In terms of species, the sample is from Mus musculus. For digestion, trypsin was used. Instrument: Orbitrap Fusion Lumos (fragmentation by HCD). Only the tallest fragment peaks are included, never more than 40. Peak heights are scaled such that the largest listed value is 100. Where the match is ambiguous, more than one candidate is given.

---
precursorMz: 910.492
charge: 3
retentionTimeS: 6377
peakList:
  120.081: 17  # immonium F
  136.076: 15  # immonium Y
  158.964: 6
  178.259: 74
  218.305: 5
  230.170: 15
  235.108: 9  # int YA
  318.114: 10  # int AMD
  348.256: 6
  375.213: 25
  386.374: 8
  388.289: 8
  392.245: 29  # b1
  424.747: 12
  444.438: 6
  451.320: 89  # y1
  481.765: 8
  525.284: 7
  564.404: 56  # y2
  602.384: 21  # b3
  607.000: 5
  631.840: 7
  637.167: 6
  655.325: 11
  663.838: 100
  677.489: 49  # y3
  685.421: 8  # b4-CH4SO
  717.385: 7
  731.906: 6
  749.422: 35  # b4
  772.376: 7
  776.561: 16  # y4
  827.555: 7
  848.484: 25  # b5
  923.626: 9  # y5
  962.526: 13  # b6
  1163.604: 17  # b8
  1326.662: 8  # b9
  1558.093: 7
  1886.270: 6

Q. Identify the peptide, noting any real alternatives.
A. [TMTpro]-SPLM[Oxidation]VNSNYYAMDFVLIK[TMTpro]
Match probability: 99%

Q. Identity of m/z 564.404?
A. The peak at m/z 564.404 is assigned to y2, which represents the last 2 residues (IK), charge 1+.

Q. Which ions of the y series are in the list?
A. y1, y2, y3, y4 and y5.

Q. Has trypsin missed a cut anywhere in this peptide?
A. The peptide contains none.